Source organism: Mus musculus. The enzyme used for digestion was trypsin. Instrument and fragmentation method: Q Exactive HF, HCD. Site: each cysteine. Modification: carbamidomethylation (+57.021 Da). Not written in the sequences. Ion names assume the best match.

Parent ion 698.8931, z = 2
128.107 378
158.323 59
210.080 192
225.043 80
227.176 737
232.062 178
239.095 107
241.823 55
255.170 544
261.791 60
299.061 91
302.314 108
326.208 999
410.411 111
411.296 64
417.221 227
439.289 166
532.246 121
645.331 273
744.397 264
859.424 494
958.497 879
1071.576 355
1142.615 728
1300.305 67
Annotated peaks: y3 = 417.221 | y4 = 532.246 | y5 = 645.331 | y6 = 744.397 | y7 = 859.424 | y8 = 958.497 | y9 = 1071.576 | y10 = 1142.615 | b2 = 255.170 | b3 = 326.208 | b4 = 439.289 | a1 = 128.107 | a2 = 227.176 | a4 = 411.296
Top candidate: (ac)-LVAIVDVIDQNR [80%]
Observed mass: 1395.772 Da